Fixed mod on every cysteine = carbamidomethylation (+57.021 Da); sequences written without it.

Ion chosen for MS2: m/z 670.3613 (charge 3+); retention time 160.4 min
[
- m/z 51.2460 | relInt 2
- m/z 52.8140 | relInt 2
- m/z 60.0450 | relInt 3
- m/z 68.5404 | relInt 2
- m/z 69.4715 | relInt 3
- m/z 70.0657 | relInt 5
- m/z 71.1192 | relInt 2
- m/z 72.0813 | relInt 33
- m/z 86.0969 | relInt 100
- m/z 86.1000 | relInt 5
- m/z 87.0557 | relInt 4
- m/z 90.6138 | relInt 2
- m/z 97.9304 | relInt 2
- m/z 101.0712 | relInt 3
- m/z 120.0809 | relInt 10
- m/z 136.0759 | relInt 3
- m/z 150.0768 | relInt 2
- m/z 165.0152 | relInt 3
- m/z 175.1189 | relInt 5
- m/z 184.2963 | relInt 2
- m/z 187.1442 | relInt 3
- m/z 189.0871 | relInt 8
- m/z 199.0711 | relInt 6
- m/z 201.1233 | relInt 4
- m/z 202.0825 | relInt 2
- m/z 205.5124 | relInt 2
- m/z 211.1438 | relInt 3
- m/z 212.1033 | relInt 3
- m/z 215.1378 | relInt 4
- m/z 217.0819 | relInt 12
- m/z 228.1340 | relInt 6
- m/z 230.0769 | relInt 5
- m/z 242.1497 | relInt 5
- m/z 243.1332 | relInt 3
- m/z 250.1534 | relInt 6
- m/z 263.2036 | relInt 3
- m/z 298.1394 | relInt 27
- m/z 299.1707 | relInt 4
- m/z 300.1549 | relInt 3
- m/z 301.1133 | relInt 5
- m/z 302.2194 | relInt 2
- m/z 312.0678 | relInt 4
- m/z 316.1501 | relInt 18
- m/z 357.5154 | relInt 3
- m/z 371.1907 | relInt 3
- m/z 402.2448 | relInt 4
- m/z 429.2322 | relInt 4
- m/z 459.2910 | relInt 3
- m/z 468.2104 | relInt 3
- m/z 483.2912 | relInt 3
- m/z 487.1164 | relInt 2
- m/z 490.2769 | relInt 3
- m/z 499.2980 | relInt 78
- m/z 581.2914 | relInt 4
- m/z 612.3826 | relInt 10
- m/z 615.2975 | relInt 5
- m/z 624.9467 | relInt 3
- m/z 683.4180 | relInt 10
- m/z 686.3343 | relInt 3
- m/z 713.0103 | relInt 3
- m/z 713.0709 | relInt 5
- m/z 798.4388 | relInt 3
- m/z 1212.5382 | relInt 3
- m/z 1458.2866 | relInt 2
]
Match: DTVLDAALNLANDAIPNIR (very strong)
Molecular formula: C86H145N25O30; Precursor mass error: +1.6 ppm; Matched intensity: 77%; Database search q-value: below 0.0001; Taxon: Cryptococcus neoformans
What each peak is: 86.0969 [imm. L/I] | 499.2980 [y4] | 72.0813 [imm. V] | 298.1394 [b3-H2O] | 316.1501 [b3] | 217.0819 [b2] | 683.4180 [y6] | 612.3826 [y5] | 189.0871 [a2] | 199.0711 [b2-H2O] | 250.1534 [y4++] | 228.1340 [internal-LN] | 175.1189 [y1] | 230.0769 [internal-ND] | 615.2975 [b6] | 70.0657 [imm. P] | 301.1133 [internal-AND] | 299.1707 [internal-ALN] | 87.0557 [imm. N] | 402.2448 [y3] | 201.1233 [internal-TV] | 429.2322 [b4] | 686.3343 [b7] | 798.4388 [y7] | 371.1907 [internal-LDAA] | 300.1549 [internal-LDA] | 212.1033 [internal-PN] | 211.1438 [internal-IP] | 202.0825 [internal-ND-CO]

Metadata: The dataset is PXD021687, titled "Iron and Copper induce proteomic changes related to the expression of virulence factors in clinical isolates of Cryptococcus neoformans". In terms of species, the sample is from Cryptococcus neoformans VNI. Protease: trypsin. The mass spectrometer used for acquisition was Q Exactive HF.